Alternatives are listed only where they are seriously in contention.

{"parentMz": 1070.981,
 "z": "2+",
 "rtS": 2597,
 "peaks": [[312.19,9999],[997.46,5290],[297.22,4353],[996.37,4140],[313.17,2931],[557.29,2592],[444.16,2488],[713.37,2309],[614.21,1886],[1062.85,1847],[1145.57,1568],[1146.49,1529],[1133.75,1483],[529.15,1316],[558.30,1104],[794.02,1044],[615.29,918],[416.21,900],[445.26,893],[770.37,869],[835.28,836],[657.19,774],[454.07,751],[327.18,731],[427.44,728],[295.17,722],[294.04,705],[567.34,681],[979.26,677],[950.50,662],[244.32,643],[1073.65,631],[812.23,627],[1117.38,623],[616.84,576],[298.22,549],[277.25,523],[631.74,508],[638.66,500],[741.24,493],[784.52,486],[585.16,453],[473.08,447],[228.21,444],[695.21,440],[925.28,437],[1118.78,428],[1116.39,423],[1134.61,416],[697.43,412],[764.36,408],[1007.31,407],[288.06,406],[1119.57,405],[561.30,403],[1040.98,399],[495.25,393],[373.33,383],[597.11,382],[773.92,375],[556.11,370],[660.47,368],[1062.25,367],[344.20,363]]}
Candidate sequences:
  (-17.03)-QGQFLGC(+57.02)SFHPELTEDHR	99%
PTMs: cyclisation to pyroglutamate on the N-terminus and carbamidomethylation on C7
Elemental formula: C93H133N27O30S
Explained intensity: 55%
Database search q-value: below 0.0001
Protein: Pyridoxal 5'-phosphate synthase subunit PdxT (pdxT, P37528)
Neutral mass: 2139.947 Da
Annotated peaks: 295.17 (y2-NH3); 297.22 (b3); 312.19 (y2); 416.21 (a4); 444.16 (b4); 445.26 (b4 isotope); 529.15 (a5); 556.11 (y4); 557.29 (b5); 558.30 (b5 isotope); 567.34 (y9²⁺); 614.21 (b6); 615.29 (b6 isotope); 657.19 (y5); 764.36 (y12²⁺); 770.37 (y6); 996.37 (y8); 1062.85 (parent-NH3²⁺); 1133.75 (y9); 1134.61 (y9 isotope); 1145.57 (b10)

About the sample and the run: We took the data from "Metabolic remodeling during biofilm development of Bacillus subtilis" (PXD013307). Sample species: Bacillus subtilis subsp. subtilis NCIB 3610 = ATCC 6051 = DSM 10. The digesting enzyme was trypsin. Fragmentation type: HCD. Fragment tolerance: 0.5 m/z.